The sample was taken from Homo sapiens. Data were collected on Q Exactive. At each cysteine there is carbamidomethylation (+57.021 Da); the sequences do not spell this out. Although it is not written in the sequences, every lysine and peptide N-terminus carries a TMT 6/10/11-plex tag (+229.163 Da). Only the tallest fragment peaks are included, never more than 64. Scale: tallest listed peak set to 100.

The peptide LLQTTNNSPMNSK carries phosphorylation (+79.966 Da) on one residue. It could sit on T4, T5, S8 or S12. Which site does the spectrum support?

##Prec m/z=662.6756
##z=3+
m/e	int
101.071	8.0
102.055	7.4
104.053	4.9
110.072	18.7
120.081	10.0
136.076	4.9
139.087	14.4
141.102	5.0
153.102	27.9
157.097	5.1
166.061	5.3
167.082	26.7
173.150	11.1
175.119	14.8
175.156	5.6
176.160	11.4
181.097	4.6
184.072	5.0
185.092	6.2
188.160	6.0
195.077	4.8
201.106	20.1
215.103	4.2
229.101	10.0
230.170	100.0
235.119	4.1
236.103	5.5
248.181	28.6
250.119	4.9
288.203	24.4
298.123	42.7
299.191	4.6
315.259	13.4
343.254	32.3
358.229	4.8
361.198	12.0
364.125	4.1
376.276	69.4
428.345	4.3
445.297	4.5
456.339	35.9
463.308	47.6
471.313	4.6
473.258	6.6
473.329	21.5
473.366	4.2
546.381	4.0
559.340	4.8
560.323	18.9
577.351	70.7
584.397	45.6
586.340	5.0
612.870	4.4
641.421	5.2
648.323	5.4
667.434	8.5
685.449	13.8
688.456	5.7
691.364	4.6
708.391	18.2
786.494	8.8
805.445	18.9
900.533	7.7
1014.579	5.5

Site: S8. Peptide: LLQTTNNS[+79.9663]PMNSK. What is seen for b5 at 786.494, b6 at 900.533 and b7 at 1014.579 fits S8 and does not fit T5. Fits S8, not T4: b4 at 685.449, b5 at 786.494 and b6 at 900.533. Compatible with y2 at 463.308, y3 at 577.351 and y5 at 805.445: S8. Not compatible: S12.

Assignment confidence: firm, 99%
Fragment matches: {"y1": 376.276, "y2": 463.308, "y3": 577.351, "y4": 708.391, "y5": 805.445, "b1": 343.254, "b2": 456.339, "b3": 584.397, "b4": 685.449, "b5": 786.494, "b6": 900.533, "b7": 1014.579, "y2-H2O": 445.297, "y3-H2O": 559.340, "y3-NH3": 560.323, "y4-NH3": 691.364, "b4-H2O": 667.434, "a1": 315.259, "a2": 428.345, "internal PM-CO": 201.106, "internal PM": 229.101, "immonium Q": 101.071, "immonium M": 104.053, "whole tag": 230.170}